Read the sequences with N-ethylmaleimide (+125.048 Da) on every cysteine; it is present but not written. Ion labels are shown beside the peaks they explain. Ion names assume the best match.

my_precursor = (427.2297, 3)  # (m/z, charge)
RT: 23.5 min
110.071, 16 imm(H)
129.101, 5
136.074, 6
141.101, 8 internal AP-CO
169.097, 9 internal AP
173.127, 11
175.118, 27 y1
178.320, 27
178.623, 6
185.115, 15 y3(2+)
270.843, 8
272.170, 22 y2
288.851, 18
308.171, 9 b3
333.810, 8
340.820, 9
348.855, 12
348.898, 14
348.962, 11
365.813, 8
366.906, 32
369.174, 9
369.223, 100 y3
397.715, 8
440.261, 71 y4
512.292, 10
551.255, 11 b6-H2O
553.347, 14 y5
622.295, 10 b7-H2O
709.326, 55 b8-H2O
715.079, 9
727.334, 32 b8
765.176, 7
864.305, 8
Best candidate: AVHSSSASLAPPR (very high, 99%)
Modified residues: none | Formula: C54H90N18O18 | Calculated mass: 1278.6680 Da | Observed mass: 1278.667 Da | Order taken from the database: A1-H3, S4-S8

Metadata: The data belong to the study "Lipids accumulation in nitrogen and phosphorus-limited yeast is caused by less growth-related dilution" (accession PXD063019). The study covers Yarrowia lipolytica and Rhodotorula toruloides. Recorded for this sample: strain: IFO0880; material: cells; method: label-free data-dependent acquisition, Orbitrap Fusion Lumos. Digestion enzyme: trypsin. The spectra were recorded with HCD fragmentation.